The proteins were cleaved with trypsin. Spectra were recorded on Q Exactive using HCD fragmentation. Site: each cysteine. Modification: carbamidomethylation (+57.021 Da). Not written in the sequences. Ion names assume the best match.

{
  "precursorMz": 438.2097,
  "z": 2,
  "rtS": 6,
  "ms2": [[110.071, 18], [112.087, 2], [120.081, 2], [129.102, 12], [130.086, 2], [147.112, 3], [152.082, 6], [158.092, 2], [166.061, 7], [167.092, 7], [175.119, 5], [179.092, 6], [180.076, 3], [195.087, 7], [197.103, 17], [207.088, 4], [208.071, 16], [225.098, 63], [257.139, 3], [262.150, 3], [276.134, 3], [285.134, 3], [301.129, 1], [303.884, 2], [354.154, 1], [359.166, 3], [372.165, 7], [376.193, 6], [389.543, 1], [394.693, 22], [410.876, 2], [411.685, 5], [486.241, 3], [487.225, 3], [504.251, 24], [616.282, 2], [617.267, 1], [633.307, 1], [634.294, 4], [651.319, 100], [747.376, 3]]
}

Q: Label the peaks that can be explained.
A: 175.119 -> y1 +R, 262.150 -> y2 +S, 376.193 -> y3 +N, 504.251 -> y4 +Q, 651.319 -> y5 +F, 394.693 -> y6 2+ +H, 225.098 -> b2 +SH, 372.165 -> b3 +F, 158.092 -> y1-NH3, 359.166 -> y3-NH3, 486.241 -> y4-H2O, 487.225 -> y4-NH3, 633.307 -> y5-H2O, 634.294 -> y5-NH3, 207.088 -> b2-H2O, 354.154 -> b3-H2O, 197.103 -> a2, 257.139 -> internal-HF-CO, 276.134 -> internal-FQ, 285.134 -> internal-HF, 110.071 -> immonium H, 112.087 -> immonium R-NH3, 120.081 -> immonium F

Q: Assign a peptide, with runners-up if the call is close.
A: SHFQNSR [0.99]

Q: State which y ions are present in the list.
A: y1, y2, y3, y4, y5 and y6.

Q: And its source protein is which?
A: Pre-B-cell leukemia transcription factor-interacting protein 1 (PBXIP1, Q96AQ6), residues 464 to 470.

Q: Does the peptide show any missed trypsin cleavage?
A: It has none.